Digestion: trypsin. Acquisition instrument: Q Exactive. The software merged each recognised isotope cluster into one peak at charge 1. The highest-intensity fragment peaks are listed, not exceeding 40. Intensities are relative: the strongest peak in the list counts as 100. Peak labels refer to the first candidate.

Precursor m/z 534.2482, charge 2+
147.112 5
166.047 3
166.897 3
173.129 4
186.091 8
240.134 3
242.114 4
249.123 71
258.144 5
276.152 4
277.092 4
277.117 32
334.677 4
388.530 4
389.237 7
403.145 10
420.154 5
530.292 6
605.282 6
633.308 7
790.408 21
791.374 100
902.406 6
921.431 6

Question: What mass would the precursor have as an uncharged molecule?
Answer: The expression (m/z − 1.00728) × 2 evaluates to 1066.482 Da.

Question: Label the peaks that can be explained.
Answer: 147.112 = y1 +K, 276.152 = y2 +E, 389.237 = y3 +L, 633.308 = y5 +ED, 791.374 = y7 +SA, 277.117 = b2 +FE, 258.144 = y2-H2O, 902.406 = y8-H2O, 249.123 = a2, 403.145 = int(SAED)

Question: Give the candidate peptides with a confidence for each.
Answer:
#1 FESAEDLEK	very high, 99%

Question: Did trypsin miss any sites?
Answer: None present.

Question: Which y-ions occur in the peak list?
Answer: y1, y2, y3, y5 and y7.